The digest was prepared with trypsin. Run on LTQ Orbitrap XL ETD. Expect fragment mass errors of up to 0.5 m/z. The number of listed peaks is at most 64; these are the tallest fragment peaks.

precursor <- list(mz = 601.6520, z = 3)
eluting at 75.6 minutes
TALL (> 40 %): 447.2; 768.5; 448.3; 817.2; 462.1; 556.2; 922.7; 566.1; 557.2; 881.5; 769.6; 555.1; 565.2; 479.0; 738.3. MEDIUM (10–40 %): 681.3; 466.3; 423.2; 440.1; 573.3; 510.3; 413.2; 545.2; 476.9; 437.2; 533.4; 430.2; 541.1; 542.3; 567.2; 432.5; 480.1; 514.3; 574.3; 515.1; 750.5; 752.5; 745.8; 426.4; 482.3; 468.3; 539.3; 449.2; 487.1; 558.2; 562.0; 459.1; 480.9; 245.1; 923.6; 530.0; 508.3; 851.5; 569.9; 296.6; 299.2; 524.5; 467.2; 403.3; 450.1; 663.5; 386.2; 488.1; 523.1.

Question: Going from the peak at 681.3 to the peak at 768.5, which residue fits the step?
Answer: The interval measures 87.2 and matches serine (S), residue mass 87.0.

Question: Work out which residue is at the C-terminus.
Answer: Lysine [K].

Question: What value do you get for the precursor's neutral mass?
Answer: 1801.934 Da, obtained as 3 × (m/z − 1.00728).

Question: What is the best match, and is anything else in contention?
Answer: GLEIDPLLALSEEEFK
How sure: 99%
Also possible: none

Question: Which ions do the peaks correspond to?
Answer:
- 413.2: b4
- 423.2: y3
- 426.4: b8^2
- 462.1: b9^2
- 476.9: y8^2
- 533.4: y9^2
- 562.0: b11^2
- 681.3: y5
- 738.3: b7
- 752.5: y13^2
- 768.5: y6
- 769.6: y6 iso1
- 817.2: y14^2
- 851.5: b8
- 881.5: y7
- 922.7: b9
- 923.6: b9 iso1

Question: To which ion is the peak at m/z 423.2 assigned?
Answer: m/z 423.2 is due to y3, that is, the last 3 residues (EFK), charge 1+.

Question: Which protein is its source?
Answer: Putative 40S ribosomal protein S15 (Tcc2i18.5, Q8ST48), residues 26 to 41.

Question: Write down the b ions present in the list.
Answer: b4, b7, b8, b9 and b11.